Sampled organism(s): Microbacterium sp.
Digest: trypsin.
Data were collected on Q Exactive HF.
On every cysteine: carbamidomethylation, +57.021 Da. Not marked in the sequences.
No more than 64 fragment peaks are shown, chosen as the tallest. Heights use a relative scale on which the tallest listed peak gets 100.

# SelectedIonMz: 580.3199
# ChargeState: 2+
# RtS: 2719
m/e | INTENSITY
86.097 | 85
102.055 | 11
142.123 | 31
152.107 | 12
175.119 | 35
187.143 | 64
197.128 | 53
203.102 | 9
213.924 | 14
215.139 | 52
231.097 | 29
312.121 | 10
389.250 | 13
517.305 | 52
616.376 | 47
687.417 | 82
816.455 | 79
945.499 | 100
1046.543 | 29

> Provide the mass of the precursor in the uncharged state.
Mass (neutral) 1158.625 Da, computed as (m/z − 1.00728) × 2.

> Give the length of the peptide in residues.
10 residues long.

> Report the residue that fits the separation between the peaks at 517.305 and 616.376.
The difference is 99.071, which corresponds to valine (V), residue mass 99.068.

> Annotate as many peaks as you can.
945.499 = y8; 86.097 = immonium L/I; 687.417 = y6; 816.455 = y7; 187.143 = a2; 197.128 = b2-H2O; 517.305 = y4; 215.139 = b2; 616.376 = y5; 175.119 = y1; 231.097 = internal TE; 1046.543 = y9; 389.250 = y3; 102.055 = immonium E; 203.102 = internal TE-CO

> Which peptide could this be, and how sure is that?
LTEEAVQTLR [very high]